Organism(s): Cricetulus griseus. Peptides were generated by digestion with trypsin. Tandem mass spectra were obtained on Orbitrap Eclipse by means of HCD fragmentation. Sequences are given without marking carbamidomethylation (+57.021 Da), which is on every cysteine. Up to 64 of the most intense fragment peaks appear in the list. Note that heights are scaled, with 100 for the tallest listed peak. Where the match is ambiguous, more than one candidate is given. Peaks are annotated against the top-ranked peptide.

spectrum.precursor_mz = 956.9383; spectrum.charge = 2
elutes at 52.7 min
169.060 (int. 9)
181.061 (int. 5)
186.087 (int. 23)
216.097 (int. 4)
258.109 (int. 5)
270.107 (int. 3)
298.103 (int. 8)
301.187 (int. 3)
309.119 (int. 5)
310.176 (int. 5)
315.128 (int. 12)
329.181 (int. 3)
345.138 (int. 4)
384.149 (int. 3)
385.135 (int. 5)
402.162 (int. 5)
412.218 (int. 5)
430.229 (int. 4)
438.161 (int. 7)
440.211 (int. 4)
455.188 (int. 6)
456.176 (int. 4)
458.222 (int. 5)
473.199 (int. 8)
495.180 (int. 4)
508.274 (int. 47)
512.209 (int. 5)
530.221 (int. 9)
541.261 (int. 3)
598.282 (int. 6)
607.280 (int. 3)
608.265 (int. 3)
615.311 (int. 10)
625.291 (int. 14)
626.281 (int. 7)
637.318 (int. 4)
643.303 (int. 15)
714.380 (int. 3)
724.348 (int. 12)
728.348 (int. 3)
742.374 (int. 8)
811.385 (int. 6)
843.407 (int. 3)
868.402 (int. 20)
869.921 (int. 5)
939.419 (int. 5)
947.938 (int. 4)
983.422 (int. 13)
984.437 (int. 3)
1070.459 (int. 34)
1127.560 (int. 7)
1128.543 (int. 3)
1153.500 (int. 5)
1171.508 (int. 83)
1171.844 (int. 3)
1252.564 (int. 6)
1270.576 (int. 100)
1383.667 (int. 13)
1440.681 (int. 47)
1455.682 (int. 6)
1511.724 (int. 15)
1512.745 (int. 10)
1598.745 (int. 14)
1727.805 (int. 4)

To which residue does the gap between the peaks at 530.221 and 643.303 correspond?
The gap comes to 113.082. The residue that fits is leucine or isoleucine (L/I), residue mass 113.084.

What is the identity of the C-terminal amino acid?
Lysine (K).

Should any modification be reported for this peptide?
The answer is no.

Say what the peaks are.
{"310.176": "y2", "508.274": "y4", "637.318": "y5", "724.348": "y6", "811.385": "y7", "868.402": "y8", "983.422": "y9", "1070.459": "y10", "1171.508": "y11", "1270.576": "y12", "1383.667": "y13", "1440.681": "y14", "1511.724": "y15", "1598.745": "y16", "1727.805": "y17", "186.087": "b2", "315.128": "b3", "402.162": "b4", "473.199": "b5", "530.221": "b6", "643.303": "b7", "742.374": "b8", "843.407": "b9", "1153.500": "y11-H2O", "1252.564": "y12-H2O", "169.060": "b2-NH3", "298.103": "b3-NH3", "384.149": "b4-H2O", "385.135": "b4-NH3", "455.188": "b5-H2O", "456.176": "b5-NH3", "512.209": "b6-H2O", "625.291": "b7-H2O", "626.281": "b7-NH3", "615.311": "a7", "714.380": "a8", "947.938": "precursor-H2O 2+", "216.097": "int(SAG)", "258.109": "int(QE)", "329.181": "int(SAGI)", "345.138": "int(QES)"}

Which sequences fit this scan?
1. GQESAGIVTSDGSSEPTYK	almost certain

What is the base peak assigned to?
The ion y12 gives the peak at m/z 1270.576; it corresponds to the last 12 residues (VTSDGSSEPTYK), charge 1+.